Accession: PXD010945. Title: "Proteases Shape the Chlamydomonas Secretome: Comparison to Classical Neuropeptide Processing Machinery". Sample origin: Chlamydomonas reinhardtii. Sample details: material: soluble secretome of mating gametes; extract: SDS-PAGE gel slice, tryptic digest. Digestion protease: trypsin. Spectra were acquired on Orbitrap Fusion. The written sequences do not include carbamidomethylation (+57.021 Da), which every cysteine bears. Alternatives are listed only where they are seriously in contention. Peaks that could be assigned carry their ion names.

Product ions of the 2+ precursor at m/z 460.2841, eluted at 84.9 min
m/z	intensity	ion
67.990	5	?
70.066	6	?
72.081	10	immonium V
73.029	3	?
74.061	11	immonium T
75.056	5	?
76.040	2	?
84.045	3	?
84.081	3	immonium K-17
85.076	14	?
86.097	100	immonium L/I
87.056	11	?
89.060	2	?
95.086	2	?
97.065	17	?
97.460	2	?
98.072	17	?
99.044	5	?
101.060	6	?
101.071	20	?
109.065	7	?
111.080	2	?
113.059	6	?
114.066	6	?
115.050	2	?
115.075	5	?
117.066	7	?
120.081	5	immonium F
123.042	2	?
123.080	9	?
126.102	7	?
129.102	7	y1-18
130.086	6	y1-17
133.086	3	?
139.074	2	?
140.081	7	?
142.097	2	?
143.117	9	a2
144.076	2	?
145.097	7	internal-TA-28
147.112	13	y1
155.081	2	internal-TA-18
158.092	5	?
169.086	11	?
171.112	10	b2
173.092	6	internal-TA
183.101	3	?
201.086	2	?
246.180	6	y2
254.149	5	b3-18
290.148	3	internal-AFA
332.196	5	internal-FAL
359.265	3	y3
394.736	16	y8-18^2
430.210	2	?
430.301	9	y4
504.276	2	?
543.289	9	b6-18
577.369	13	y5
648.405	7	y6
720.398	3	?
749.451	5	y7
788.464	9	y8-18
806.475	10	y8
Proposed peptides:
1. LGTAFALVK, probability 99%
Modified residues: none
Molecular formula: C44H74N10O11
Theoretical neutral mass: 918.5539 Da
Precursor error: -0.2 ppm
Bond coverage: 8 of 8
From protein: Glycolipid transfer protein domain-containing protein (CHLRE_12g519450v5, A0A2K3D402)
Species: Chlamydomonas reinhardtii
Order taken from the database: none